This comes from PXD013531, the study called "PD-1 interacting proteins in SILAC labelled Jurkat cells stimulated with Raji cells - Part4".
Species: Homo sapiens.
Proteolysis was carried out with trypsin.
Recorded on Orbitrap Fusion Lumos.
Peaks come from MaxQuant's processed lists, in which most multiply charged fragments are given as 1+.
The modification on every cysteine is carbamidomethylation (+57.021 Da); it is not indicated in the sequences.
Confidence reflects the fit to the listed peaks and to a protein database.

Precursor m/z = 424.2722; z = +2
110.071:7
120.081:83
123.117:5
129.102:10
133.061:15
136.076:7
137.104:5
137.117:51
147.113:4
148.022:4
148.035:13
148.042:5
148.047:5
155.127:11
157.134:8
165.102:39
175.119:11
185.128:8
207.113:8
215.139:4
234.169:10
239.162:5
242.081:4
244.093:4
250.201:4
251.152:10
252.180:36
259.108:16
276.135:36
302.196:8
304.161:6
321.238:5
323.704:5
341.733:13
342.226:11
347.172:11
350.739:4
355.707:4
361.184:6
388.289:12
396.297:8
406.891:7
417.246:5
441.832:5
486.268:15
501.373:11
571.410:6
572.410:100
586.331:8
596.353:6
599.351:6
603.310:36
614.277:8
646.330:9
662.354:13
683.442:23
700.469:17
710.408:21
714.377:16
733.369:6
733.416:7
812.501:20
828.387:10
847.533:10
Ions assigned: F immonium at 120.081, y1-18 at 137.117, y1 at 155.127, int(AL-28) at 157.134, int(AL) at 185.128, y2-18 at 234.169, int(LK[Label:13C(6)15N(2)]) at 250.201, y2 at 252.180, b2-17 at 259.108, b2 at 276.135, int(ALK[Label:13C(6)15N(2)]) at 321.238, y6-17(2+) at 342.226, b3 at 347.172, y6(2+) at 350.739, y3 at 388.289, y4 at 501.373, y5 at 572.410, y6-17 at 683.442, y6 at 700.469, precursor at 847.533
Leading candidate: FQALK[Label:13C(6)15N(2)]PK[Label:13C(6)15N(2)]
Reliability: 99%
PTMs: a heavy SILAC label on K5 and a heavy SILAC label on K7; Elemental formula: C28[13C]12H66N6[15N]4O9; Source protein: EH domain-containing protein 1 (EHD1, Q9H4M9); Position in protein: 371-377; Species: Homo sapiens; Precursor neutral mass: 846.530 Da; Order taken from the database: none